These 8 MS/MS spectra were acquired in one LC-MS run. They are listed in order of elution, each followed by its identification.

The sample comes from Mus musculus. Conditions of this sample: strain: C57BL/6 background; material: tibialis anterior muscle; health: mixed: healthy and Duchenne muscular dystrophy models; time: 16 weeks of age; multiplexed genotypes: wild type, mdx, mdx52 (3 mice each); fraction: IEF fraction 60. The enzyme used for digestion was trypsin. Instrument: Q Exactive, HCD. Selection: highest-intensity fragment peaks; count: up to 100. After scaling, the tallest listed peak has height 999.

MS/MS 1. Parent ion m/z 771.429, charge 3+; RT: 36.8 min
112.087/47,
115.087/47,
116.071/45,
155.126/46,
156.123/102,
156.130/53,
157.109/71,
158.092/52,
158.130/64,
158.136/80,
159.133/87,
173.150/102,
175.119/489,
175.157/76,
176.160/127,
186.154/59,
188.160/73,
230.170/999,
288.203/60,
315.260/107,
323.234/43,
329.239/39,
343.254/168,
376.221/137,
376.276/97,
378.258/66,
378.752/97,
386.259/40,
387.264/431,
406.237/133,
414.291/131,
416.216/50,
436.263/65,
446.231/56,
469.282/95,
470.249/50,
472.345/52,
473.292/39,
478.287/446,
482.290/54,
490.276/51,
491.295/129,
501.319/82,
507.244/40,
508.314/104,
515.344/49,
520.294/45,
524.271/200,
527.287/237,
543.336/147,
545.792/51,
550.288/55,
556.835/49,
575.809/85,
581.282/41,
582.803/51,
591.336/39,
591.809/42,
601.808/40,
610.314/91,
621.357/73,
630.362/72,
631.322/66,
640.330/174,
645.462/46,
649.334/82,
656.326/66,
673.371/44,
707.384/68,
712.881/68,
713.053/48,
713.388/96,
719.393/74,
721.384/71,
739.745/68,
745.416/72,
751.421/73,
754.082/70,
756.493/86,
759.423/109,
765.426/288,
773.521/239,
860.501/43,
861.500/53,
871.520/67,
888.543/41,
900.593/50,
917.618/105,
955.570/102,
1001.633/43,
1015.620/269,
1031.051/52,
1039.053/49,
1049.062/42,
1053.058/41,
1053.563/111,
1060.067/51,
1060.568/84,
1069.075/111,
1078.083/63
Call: (tmt)-IAEK(tmt)DEEIDQLK(tmt)R with a calcium ion in place of two protons (+37.947 Da) (unlocalised), strong
Peak labels:
Imm-R-NH3	112.087
y1-H2O+	157.109
y1-NH3+	158.092
y1+	175.119
intact tag	230.170
a1+	315.260
y3++	323.234
b1+	343.254
y4-NH3++	378.752
y4++	387.264
b2+	414.291
y5-NH3++	436.263
y6++	501.319
b5++	508.314
a3+	515.344
b3+	543.336
y7-H2O++	556.835
b6-H2O++	582.803
b6++	591.809
y8-H2O++	640.330
y3+	645.462
y8++	649.334
b7++	656.326
internal-AEK(tmt)D	673.371
y4-NH3+	756.493
precursor-H2O+++	765.426
y4+	773.521
y5-NH3+	871.520
y5+	888.543
b4+	900.593
y6+	1001.633
b5+	1015.620

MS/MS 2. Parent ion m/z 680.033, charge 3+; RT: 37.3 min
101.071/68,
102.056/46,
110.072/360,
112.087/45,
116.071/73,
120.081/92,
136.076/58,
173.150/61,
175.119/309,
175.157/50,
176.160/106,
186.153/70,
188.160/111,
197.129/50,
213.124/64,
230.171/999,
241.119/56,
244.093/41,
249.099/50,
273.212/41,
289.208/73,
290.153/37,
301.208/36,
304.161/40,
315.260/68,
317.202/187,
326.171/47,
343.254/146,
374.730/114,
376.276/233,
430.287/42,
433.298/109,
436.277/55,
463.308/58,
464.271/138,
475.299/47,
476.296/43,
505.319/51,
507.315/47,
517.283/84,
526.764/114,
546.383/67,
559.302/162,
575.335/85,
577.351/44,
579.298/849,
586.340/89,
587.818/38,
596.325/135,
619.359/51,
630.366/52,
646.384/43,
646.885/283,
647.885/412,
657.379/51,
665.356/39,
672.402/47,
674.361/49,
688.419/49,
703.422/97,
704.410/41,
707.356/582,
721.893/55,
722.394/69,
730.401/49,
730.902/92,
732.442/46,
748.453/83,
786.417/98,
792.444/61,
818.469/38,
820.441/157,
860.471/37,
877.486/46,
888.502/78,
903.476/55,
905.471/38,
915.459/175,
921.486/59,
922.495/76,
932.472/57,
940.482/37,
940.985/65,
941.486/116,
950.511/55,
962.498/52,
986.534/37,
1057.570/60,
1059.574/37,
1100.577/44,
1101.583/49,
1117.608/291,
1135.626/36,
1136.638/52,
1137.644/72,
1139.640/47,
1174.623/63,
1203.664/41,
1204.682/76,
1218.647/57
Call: (tmt)-SFDQLTPE(me)ESK(tmt)ER, strong
Modified residues: a TMT 6/10/11-plex tag on the N-terminus, methylation on E8 and a TMT 6/10/11-plex tag on K11
Share of listed intensity explained: 47%
Cleavages seen: 9 of 12
From protein: Calumenin (Calu, O35887)
Residues the ladder does not order: P7-E9, S10-K11
Peak labels:
Imm-Q	101.071
Imm-E	102.056
Imm-R-NH3	112.087
Imm-F	120.081
y1+	175.119
intact tag	230.171
a1+	289.208
y2+	304.161
b1+	317.202
y4++	374.730
a2+	436.277
b2+	464.271
y7++	559.302
b3+	579.298
precursor-NH3+++	674.361
b4+	707.356
y10-NH3++	721.893
y10-NH3++ isotope	722.394
y10++	730.401
y4+	748.453
a5+	792.444
b5+	820.441
y5-NH3+	860.471
b6-H2O+	903.476
b6+	921.486
y7-NH3+	1100.577
y7-NH3+ isotope	1101.583
y7+	1117.608
y8+	1218.647

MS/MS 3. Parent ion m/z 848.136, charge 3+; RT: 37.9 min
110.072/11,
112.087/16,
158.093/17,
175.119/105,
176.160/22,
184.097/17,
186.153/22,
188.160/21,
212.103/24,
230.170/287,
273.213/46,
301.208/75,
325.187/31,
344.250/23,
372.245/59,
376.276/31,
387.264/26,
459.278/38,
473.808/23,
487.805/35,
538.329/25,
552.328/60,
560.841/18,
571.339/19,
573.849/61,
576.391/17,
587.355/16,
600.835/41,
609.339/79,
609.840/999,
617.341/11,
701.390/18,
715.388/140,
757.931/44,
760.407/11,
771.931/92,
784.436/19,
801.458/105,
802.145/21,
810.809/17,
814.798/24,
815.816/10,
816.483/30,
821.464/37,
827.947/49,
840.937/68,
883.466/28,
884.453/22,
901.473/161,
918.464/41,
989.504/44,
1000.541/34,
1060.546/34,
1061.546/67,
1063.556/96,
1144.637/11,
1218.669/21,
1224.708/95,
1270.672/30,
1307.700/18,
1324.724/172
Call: (tmt)-AASGTK(tmt)EDPNLVPSISNK(succ)R, strong
Modified residues: a TMT 6/10/11-plex tag on the N-terminus, a TMT 6/10/11-plex tag on K6 and succinylation on K18
Share of listed intensity explained: 68%
Cleavages seen: 11 of 18
Residues the ladder does not order: G4-T5, P9-N10, P13-K18
Peak labels:
Imm-R-NH3	112.087
y1-NH3+	158.093
y1+	175.119
internal-PN	212.103
intact tag	230.170
a1+	273.213
b1+	301.208
internal-PNL	325.187
a2+	344.250
b2+	372.245
b3+	459.278
b6++	487.805
b7++	552.328
b8-H2O++	600.835
b8++	609.840
b5+	617.341
b10++	715.388
b11++	771.931
b12++	821.464
y7-H2O+	883.466
y7-NH3+	884.453
y7+	901.473
y8+	1000.541
b8+	1218.669
y11-NH3+	1307.700
y11+	1324.724

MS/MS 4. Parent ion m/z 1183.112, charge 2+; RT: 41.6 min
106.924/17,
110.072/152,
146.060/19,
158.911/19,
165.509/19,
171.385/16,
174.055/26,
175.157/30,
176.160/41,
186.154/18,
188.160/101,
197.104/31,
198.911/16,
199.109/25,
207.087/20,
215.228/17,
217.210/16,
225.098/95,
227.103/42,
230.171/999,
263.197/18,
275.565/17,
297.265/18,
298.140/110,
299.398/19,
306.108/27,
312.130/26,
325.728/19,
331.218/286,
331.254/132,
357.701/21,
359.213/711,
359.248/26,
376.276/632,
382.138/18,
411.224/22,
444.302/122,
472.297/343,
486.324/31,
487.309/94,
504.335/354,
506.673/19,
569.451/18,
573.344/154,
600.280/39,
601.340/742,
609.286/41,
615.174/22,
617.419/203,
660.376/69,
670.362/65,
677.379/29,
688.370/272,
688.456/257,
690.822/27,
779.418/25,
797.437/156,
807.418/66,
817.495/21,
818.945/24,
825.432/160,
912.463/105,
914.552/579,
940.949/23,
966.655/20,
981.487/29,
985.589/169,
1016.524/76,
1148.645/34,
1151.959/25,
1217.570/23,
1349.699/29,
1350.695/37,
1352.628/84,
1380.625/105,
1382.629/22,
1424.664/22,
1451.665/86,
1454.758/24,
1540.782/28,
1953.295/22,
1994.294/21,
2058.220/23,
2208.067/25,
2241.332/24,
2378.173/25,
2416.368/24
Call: (tmt)-ELESHSSW(diox)YAPEALQK(tmt), strong
Modified residues: a TMT 6/10/11-plex tag on the N-terminus, dioxidation on W8 and a TMT 6/10/11-plex tag on K16
Share of listed intensity explained: 87%
Cleavages seen: 14 of 15
From protein: Stromal interaction molecule 1 (Stim1, P70302)
Residues the ladder does not order: S7-W8
Peak labels:
Imm-H	110.072
internal-SH-CO	197.104
internal-PE-CO	199.109
internal-SH-H2O	207.087
internal-SH	225.098
internal-PE	227.103
intact tag	230.171
internal-APE	298.140
internal-SW(diox)	306.108
internal-SHS	312.130
a1+	331.218
b1+	359.213
y1-NH3+	359.248
y1+	376.276
internal-W(diox)Y	382.138
internal-PEAL	411.224
a2+	444.302
b2+	472.297
y2-H2O+	486.324
y2-NH3+	487.309
y2+	504.335
a3+	573.344
b8-H2O++	600.280
b3+	601.340
b8++	609.286
y3+	617.419
a4+	660.376
b4-H2O+	670.362
b4+	688.370
y4+	688.456
b9++	690.822
a5+	797.437
b5-H2O+	807.418
y5+	817.495
b5+	825.432
b6+	912.463
y6+	914.552
b7-H2O+	981.487
y7+	985.589
y8+	1148.645
b8+	1217.570
y9-NH3+	1349.699
y9-NH3+ isotope	1350.695
a9+	1352.628
b9+	1380.625
b10+	1451.665
y11+	1540.782

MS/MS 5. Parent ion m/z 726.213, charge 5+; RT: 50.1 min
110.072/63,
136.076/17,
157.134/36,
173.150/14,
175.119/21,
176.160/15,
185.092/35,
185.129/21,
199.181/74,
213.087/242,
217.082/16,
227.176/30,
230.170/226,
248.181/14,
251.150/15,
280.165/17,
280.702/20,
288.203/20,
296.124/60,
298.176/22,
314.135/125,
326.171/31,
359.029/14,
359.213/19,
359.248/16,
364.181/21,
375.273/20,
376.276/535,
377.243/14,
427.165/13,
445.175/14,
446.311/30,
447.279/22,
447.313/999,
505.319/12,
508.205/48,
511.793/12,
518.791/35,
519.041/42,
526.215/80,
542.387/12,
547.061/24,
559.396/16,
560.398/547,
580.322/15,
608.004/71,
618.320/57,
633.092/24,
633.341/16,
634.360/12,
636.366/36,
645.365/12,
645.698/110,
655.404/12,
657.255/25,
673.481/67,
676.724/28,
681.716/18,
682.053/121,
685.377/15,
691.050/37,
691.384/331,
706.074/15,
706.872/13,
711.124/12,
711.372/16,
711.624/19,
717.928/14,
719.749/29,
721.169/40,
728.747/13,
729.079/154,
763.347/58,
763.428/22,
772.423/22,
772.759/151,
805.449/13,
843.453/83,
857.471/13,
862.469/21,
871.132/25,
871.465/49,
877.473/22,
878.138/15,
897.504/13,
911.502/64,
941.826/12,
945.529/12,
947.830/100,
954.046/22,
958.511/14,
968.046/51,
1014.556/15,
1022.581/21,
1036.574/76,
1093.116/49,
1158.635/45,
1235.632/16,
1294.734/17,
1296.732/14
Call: (tmt)-EAW(diox)DK(tmt)DK(tmt)TQIHIMPDTPDIILAK(tmt), strong
Modified residues: a TMT 6/10/11-plex tag on the N-terminus, dioxidation on W3, a TMT 6/10/11-plex tag on K5, a TMT 6/10/11-plex tag on K7 and a TMT 6/10/11-plex tag on K23
Share of listed intensity explained: 78%
Cleavages seen: 15 of 22
From protein: Nebulin (Neb, A0A571BF58)
Residues the ladder does not order: A2-D4, K5-D6, K7-T8, P14-D15, T16-D18
Peak labels:
Imm-H	110.072
internal-LA-CO	157.134
internal-PD-CO	185.092
internal-LA	185.129
internal-II-CO	199.181
internal-PD	213.087
internal-DT	217.082
internal-II	227.176
intact tag	230.170
internal-IH	251.150
y3++	280.702
internal-PDT-H2O	296.124
internal-PDT	314.135
internal-PDI	326.171
b1+	359.213
y1-NH3+	359.248
y1+	376.276
internal-MPDT	445.175
y2+	447.313
internal-PDTPD	526.215
y3-H2O+	542.387
y3+	560.398
b9+++	608.004
b6++	618.320
y15+++	645.365
b10+++	645.698
y4+	673.481
b11+++	691.384
b12+++	729.079
b4+	763.347
b13+++	772.759
b15+++	843.453
b9++	911.502
b18+++	947.830
b10++	968.046
b11++	1036.574
b12++	1093.116
b13++	1158.635
b6+	1235.632

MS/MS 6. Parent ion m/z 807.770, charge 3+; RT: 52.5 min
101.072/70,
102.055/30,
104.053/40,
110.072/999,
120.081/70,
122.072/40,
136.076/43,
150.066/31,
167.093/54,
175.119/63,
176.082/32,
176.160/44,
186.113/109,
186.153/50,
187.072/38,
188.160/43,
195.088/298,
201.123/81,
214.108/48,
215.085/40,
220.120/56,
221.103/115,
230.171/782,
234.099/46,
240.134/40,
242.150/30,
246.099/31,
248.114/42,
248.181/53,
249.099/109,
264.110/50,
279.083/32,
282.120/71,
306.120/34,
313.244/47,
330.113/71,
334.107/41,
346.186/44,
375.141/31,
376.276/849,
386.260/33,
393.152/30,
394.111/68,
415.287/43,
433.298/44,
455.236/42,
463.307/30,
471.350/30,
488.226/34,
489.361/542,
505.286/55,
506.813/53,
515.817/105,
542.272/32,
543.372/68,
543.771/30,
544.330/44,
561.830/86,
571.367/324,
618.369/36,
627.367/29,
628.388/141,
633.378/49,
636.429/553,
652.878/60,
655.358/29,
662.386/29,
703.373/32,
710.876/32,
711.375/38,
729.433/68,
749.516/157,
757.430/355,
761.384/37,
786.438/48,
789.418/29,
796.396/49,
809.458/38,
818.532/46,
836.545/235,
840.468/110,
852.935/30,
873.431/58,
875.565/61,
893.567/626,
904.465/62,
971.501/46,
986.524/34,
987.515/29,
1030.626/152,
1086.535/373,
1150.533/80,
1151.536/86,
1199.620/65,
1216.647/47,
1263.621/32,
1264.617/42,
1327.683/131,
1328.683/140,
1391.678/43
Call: (tmt)-LK(succ)GEM(ox)MDLQHGSLFLK(tmt), strong
Modified residues: a TMT 6/10/11-plex tag on the N-terminus, succinylation on K2, oxidation on M5 and a TMT 6/10/11-plex tag on K16
Share of listed intensity explained: 76%
Cleavages seen: 13 of 15
From protein: L-lactate dehydrogenase A chain (Ldha, P06151)
Residues the ladder does not order: L1-K2, M6-D7
Peak labels:
Imm-Q	101.072
Imm-E	102.055
Imm-M	104.053
Imm-H	110.072
Imm-F	120.081
internal-HG-CO	167.093
internal-GE	187.072
internal-HG	195.088
internal-SL	201.123
intact tag	230.171
internal-LQ	242.150
internal-HGS-H2O	264.110
internal-M(ox)M	279.083
internal-HGS	282.120
internal-GEM(ox)	334.107
y1+	376.276
internal-M(ox)MD	394.111
y2-H2O+	471.350
y2+	489.361
y7-H2O++	506.813
y7++	515.817
a2+	543.372
b2+	571.367
b3+	628.388
y3+	636.429
a4+	729.433
y4+	749.516
b4+	757.430
precursor-CH4SO+++	786.438
y5-H2O+	818.532
y5+	836.545
b5-CH4SO+	840.468
y6+	893.567
b5+	904.465
y7+	1030.626
b7-CH4SO+	1086.535
b7+	1150.533
b7+ isotope	1151.536
b8-CH4SO+	1199.620
b8+	1263.621
b8+ isotope	1264.617
b9-CH4SO+	1327.683
b9-CH4SO+ isotope	1328.683
b9+	1391.678

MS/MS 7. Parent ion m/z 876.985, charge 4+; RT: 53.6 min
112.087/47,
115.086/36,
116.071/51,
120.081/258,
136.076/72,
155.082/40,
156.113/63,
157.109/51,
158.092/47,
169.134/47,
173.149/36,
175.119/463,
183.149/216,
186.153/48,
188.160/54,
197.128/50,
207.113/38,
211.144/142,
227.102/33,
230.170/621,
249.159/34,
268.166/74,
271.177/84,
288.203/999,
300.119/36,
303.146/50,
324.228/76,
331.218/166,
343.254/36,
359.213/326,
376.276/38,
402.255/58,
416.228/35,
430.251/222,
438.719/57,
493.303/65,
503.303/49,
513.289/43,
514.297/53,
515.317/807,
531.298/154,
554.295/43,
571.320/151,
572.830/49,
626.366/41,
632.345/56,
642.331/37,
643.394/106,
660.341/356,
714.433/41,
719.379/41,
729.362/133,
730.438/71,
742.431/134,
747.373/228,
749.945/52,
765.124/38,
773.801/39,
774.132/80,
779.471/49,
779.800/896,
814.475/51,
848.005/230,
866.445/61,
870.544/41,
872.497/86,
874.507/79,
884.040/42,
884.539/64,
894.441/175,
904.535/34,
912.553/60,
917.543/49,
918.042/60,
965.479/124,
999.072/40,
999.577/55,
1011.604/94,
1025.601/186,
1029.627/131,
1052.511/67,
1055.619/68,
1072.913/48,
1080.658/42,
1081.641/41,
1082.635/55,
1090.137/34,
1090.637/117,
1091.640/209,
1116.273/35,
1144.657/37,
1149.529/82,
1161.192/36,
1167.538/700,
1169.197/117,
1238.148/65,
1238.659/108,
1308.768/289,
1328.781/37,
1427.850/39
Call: (tmt)-EATESFASDPILYRPVAVALDTK(tmt)GPEIR at M+1, strong
Modified residues: a TMT 6/10/11-plex tag on the N-terminus and a TMT 6/10/11-plex tag on K23
Share of listed intensity explained: 78%
Cleavages seen: 19 of 27
From protein: Pyruvate kinase PKM (Pkm, P52480)
Residues the ladder does not order: P10-R14, P15-V16, A19-L20, T22-K23, P25-E26
Peak labels:
Imm-R-NH3	112.087
Imm-F	120.081
Imm-Y	136.076
internal-GP	155.082
y1-H2O+	157.109
y1-NH3+	158.092
internal-PV-CO	169.134
y1+	175.119
internal-PI-CO	183.149
internal-PV	197.128
internal-PI	211.144
internal-PE	227.102
intact tag	230.170
internal-PVA	268.166
y2-NH3+	271.177
y2+	288.203
internal-SDP	300.119
internal-PIL	324.228
a1+	331.218
b1+	359.213
a2+	402.255
b2+	430.251
a3+	503.303
b3-H2O+	513.289
y4+	514.297
y7++	515.317
b3+	531.298
y5-NH3+	554.295
y5+	571.320
y8++	572.830
a4+	632.345
b4-H2O+	642.331
internal-PILYR	643.394
b4+	660.341
a5+	719.379
b5-H2O+	729.362
b5+	747.373
y12++	749.945
y19+++	779.800
y14++	848.005
a6+	866.445
b6+	894.441
y15-NH3++	917.543
y15-NH3++ isotope	918.042
b7+	965.479
y16-NH3++	999.072
y16-NH3++ isotope	999.577
y7+	1029.627
b8+	1052.511
y17-NH3++	1055.619
b26+++	1072.913
y8+	1144.657
b9-H2O+	1149.529
b9+	1167.538
y19++	1169.197
b21++	1238.148
b21++ isotope	1238.659
y10+	1328.781
y11+	1427.850

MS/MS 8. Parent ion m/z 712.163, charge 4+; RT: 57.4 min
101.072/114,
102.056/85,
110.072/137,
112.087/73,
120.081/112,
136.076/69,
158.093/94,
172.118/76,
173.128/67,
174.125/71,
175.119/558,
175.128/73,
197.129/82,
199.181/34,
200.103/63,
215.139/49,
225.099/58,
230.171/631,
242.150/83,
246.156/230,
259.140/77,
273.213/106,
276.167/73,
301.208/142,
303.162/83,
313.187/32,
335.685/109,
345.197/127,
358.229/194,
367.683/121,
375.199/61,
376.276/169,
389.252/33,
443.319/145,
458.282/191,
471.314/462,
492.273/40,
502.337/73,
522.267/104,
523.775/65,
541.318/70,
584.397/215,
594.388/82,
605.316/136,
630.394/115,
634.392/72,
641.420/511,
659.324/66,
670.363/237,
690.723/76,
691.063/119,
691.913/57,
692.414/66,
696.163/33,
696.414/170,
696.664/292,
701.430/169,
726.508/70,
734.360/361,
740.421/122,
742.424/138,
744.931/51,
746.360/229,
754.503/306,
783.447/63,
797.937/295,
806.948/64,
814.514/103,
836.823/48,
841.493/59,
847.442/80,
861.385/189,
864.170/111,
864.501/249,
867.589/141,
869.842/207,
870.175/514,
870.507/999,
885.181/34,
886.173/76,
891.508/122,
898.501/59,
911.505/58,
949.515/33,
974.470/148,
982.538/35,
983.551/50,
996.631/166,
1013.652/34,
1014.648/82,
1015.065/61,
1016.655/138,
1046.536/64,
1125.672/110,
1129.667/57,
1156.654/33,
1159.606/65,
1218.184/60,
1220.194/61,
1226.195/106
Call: (tmt)-AGLLGLLEEM(ox)RDEK(tmt)LAQIITR at M+2, strong
Modified residues: a TMT 6/10/11-plex tag on the N-terminus, oxidation on M10 and a TMT 6/10/11-plex tag on K14
Share of listed intensity explained: 35%
Cleavages seen: 16 of 20
From protein: Myosin-8 (Myh8, P13542)
Residues the ladder does not order: M10-K14
Peak labels:
Imm-Q	101.072
Imm-E	102.056
Imm-R-NH3	112.087
y1-NH3+	158.093
y1+	175.119
intact tag	230.171
y2-NH3+	259.140
a1+	273.213
y2+	276.167
b1+	301.208
internal-LAQ	313.187
b2+	358.229
y3+	389.252
a3+	443.319
b3+	471.314
y4+	502.337
b4+	584.397
y5+	630.394
b5+	641.420
y6+	701.430
a6+	726.508
b6+	754.503
y7+	814.514
b7+	867.589
b8+	996.631
b9+	1125.672